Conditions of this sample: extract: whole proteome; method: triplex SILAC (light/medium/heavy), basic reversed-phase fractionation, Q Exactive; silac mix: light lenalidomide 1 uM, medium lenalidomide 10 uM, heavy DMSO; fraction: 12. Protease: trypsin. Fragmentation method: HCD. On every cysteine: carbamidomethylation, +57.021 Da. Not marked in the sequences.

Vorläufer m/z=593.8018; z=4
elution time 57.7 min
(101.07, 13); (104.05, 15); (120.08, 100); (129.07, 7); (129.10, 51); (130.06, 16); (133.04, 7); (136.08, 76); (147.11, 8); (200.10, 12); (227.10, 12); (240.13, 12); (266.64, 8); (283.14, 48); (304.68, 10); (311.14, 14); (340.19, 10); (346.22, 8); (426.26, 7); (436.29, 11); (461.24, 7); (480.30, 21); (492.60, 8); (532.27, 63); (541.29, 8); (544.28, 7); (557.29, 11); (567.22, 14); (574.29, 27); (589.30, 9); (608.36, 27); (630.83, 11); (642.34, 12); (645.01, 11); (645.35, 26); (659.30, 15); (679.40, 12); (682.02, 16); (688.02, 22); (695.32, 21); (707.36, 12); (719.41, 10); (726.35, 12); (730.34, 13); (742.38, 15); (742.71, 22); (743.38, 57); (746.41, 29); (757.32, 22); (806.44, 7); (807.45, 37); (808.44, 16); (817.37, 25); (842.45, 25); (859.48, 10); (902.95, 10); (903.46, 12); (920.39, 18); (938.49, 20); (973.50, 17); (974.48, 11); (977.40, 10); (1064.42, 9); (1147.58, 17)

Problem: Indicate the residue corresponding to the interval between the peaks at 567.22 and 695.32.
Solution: The spacing of 128.10 matches lysine (K), whose residue mass is 128.09.

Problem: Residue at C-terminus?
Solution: It is lysine (K).

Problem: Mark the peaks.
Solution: imm M 104.05, imm F 120.08, y1-H2O+ 129.10, imm C(cam) 133.04, imm Y 136.08, y1+ 147.11, a2+ 283.14, b2+ 311.14, y7++ 461.24, y12+++ 492.60, y4+ 567.22, y9++ 574.29, precursor-H2O++++ 589.30, y10++ 630.83, y16+++ 645.01, y16+++ isotope 645.35, y17+++ 688.02, y5+ 695.32, b12++ 726.35, y18+++ 742.38, y18+++ isotope 742.71, y15++ 902.95, y7-H2O+ 903.46, y9+ 1147.58

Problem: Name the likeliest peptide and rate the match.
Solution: FYEKAEESKLPEILKECMK [confident]

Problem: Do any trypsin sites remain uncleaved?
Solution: Missed after K4, K9 and K15; count 3.

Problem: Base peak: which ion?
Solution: The peak at m/z 120.08 is assigned to imm F, which represents the immonium ion of phenylalanine.